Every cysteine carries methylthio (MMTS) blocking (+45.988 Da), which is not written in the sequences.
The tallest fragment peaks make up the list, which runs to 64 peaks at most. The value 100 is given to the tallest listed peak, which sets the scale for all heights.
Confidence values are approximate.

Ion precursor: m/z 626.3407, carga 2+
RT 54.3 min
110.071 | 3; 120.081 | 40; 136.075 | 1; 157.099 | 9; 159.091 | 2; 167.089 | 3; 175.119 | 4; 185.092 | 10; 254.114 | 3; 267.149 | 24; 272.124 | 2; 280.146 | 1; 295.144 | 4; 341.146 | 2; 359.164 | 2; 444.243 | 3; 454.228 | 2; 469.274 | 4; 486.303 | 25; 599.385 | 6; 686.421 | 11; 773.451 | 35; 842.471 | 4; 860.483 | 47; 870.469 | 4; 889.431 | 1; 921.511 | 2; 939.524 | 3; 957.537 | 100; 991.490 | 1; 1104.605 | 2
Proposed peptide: FFPSSSLPLTR
Confidence in the match: confident, 99%
Molecular formula: C59H90N14O16
Calculated mass: 1250.6659 Da
Mass error: +0.7 ppm
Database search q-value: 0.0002
Source protein: Zona pellucida sperm-binding protein 4-like (Zp4, A0AAD8CQM3)
Measured neutral mass: 1250.667 Da
Peak identities:
* 175.119 = y1
* 486.303 = y4
* 599.385 = y5
* 686.421 = y6
* 773.451 = y7
* 860.483 = y8
* 957.537 = y9
* 1104.605 = y10
* 295.144 = b2
* 469.274 = y4-NH3
* 842.471 = y8-H2O
* 939.524 = y9-H2O
* 267.149 = a2
* 157.099 = internal PS-CO
* 185.092 = internal PS
* 254.114 = internal PSS-H2O
* 272.124 = internal PSS
* 120.081 = F immonium

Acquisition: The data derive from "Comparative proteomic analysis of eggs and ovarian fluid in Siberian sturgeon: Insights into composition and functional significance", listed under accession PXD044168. The sample analysed here came from Acipenser baerii. The sample was digested using trypsin. Mass spectrometer: Orbitrap Exploris 480.